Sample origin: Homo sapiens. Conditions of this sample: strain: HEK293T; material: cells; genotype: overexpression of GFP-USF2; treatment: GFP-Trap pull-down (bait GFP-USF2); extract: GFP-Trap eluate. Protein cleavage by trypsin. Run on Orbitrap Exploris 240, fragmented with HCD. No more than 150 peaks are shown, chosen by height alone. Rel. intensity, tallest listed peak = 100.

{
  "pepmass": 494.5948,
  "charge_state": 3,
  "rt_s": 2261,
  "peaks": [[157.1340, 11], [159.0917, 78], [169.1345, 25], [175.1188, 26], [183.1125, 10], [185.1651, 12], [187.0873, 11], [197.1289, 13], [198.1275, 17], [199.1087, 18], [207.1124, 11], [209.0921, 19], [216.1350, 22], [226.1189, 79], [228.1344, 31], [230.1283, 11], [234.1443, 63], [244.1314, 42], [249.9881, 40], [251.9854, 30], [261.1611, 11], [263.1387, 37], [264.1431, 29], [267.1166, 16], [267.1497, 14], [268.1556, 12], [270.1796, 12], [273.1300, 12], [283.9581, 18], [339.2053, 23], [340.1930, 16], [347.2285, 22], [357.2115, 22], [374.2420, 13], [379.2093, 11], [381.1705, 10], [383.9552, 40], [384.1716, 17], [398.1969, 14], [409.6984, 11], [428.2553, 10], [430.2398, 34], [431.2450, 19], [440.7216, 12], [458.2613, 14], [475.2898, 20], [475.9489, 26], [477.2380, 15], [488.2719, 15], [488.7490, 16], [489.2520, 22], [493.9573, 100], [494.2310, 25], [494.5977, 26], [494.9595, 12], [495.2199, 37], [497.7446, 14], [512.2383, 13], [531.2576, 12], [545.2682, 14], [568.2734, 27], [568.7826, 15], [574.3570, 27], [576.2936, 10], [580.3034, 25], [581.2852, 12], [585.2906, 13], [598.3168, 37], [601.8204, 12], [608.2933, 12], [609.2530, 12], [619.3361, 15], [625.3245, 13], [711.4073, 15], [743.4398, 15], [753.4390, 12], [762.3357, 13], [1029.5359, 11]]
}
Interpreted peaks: nothing assigned
Leading candidate: none found
Measured neutral mass: 1480.763 Da